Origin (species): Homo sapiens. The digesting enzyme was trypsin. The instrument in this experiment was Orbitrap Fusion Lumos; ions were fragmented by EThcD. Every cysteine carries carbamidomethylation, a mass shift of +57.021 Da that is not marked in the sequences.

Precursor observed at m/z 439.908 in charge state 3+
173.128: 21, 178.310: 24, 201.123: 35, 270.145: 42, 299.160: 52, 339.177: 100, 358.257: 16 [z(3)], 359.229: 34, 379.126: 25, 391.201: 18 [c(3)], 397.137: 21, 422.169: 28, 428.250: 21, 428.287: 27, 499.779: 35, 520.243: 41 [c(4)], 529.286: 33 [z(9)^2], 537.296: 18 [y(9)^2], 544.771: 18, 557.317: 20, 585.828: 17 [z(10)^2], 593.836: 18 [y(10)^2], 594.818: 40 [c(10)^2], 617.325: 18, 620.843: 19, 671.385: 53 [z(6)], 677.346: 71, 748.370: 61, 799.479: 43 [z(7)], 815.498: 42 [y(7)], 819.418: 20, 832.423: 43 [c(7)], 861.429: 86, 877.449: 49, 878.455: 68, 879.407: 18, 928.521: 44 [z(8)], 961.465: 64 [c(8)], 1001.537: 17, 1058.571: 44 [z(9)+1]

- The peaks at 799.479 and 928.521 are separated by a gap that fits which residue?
  It works out to 129.042, which fits glutamate (E) (residue mass 129.043).

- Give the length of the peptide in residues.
  Number of residues: 11.

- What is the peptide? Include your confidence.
  MLEEKSPEKVK
How sure: 99%